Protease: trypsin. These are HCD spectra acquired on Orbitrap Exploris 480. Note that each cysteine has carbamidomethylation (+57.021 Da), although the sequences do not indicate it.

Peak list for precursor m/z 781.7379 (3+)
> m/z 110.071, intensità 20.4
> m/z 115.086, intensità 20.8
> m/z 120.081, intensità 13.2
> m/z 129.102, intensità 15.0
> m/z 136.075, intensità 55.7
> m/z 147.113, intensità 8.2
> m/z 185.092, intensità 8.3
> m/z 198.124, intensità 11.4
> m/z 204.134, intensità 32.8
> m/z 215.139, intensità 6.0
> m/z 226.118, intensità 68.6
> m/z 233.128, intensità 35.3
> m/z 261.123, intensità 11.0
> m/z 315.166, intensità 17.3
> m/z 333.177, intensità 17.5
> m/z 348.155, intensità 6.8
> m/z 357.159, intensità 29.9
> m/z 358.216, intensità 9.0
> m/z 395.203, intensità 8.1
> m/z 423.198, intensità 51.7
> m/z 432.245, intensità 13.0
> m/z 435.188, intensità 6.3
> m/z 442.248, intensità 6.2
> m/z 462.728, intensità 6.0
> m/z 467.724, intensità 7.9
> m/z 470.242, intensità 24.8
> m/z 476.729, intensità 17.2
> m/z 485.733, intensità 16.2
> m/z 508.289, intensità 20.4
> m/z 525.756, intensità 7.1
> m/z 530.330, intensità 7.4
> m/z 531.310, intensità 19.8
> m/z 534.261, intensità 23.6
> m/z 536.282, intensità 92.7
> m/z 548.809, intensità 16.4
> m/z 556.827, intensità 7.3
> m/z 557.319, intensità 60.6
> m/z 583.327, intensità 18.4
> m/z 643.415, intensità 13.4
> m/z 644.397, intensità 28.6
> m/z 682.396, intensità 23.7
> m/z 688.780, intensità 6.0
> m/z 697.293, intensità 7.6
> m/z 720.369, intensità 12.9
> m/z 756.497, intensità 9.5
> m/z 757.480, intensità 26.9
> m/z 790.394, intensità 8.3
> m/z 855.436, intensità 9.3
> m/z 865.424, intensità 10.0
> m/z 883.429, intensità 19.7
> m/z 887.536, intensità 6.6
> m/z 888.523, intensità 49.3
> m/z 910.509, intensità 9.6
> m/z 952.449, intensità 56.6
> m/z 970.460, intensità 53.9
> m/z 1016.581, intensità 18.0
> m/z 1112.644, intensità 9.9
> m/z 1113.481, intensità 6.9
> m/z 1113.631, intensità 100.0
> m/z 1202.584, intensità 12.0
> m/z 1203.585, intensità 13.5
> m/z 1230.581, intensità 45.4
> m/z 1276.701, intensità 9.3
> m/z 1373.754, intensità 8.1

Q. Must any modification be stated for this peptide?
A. Yes (deamidation on N1 and deamidation on Q19).

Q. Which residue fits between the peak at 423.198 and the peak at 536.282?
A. It works out to 113.084, which fits leucine or isoleucine (L/I) (residue mass 113.084).

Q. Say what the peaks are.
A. 147.113 [y1 +K], 204.134 [y2 +G], 333.177 [y3 +Q(deam)], 432.245 [y4 +V], 531.310 [y5 +V], 644.397 [y6 +I], 757.480 [y7 +I], 888.523 [y8 +M], 1016.581 [y9 +Q], 1113.631 [y10 +P], 557.319 [y10^2], 1276.701 [y11 +Y], 1373.754 [y12 +P], 423.198 [b4], 536.282 [b5 +L], 720.369 [b7 +PS], 883.429 [b8 +Y], 970.460 [b9 +S], 485.733 [b9^2], 534.261 [b10^2 +P], 1230.581 [b11 +Y], 129.102 [y1-18], 315.166 [y3-18], 548.809 [y10-17^2], 865.424 [b8-18], 952.449 [b9-18], 476.729 [b9-18^2], 395.203 [a4], 508.289 [a5], 855.436 [a8], 1202.584 [a11], 185.092 [int. PS], 198.124 [int. PQ-28], 226.118 [int. PQ], 233.128 [int. PY-28], 261.123 [int. PY], 348.155 [int. PSY], 357.159 [int. PQM], 358.216 [int. MII], 435.188 [int. PSYS], 470.242 [int. PQMI], 583.327 [int. PQMII], 682.396 [int. PQMIIV], 110.071 [Imm-H], 136.075 [Imm-Y], 1203.585 [a11+i]

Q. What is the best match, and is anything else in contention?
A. N(deam)GLHLPSYSPYPQMIIVVQ(deam)GK
P(correct): 0.95

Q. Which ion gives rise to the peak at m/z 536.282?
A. The peak at m/z 536.282 is assigned to b5, which represents the first 5 residues (NGLHL), charge 1+.

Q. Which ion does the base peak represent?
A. m/z 1113.631 represents y10, namely the last 10 residues (PQMIIVVQGK), charge 1+.

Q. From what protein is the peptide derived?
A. Cupin type-1 domain-containing protein (GLYMA_13G123500, A0A0R0GMV1, Glycine max), residues 79 to 99.